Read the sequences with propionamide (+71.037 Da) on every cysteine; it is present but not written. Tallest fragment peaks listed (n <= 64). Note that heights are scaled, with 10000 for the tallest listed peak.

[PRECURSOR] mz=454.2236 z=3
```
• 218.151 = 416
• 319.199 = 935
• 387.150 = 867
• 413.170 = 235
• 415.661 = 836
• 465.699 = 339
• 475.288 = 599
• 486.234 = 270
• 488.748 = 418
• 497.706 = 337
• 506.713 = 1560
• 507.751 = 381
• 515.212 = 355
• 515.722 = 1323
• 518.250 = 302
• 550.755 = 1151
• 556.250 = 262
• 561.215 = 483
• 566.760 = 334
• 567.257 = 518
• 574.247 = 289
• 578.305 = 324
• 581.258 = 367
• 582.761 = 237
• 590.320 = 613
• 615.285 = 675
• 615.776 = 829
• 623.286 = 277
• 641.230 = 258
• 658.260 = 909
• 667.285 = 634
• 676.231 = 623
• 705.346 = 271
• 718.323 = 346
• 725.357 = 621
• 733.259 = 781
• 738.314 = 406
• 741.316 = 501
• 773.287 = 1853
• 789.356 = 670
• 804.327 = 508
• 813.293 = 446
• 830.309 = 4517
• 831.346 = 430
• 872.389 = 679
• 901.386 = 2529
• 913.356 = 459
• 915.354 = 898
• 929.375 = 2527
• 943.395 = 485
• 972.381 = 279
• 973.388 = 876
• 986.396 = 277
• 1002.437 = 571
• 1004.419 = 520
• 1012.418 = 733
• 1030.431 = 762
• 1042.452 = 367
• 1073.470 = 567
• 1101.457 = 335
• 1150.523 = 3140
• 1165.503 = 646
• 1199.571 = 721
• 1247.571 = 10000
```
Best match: LPCRDDDGVTAK
Estimated confidence: 99%
Other possibilities: n/a
PTMs: only the fixed ones; Chemical formula: C55H93N17O21S; Mass error: +2.7 ppm; Share of listed intensity explained: 42%; Bond coverage: 9 of 11; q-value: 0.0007; Source protein: ARF GTPase-activating protein GIT1 (GIT1, Q9Y2X7); Organism: Homo sapiens; Precursor neutral mass: 1359.649 Da; Stretches of unproven order: R4-D5, A11-K12
Ions assigned: y2 at 218.15, y3 at 319.20, DDGV internal at 387.15, y5 at 475.29, y9++ at 488.75, CRDD internal at 561.22, y10-H2O++ at 566.76, y10-NH3++ at 567.26, y6 at 590.32, y11-H2O++ at 615.29, y11-NH3++ at 615.78, PCRDD internal at 658.26, y7 at 705.35, PCRDDD internal at 773.29, b8 at 943.40, b9 at 1042.45, y10 at 1150.52, y11 at 1247.57

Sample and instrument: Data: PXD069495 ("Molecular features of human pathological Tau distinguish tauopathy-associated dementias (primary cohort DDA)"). This one is from Homo sapiens. Sample details: material: cerebral cortex; clinical group: Alzheimer disease; extract: sarkosyl-insoluble fraction. The sample was digested using trypsin. Measurements were performed with timsTOF Pro as the instrument.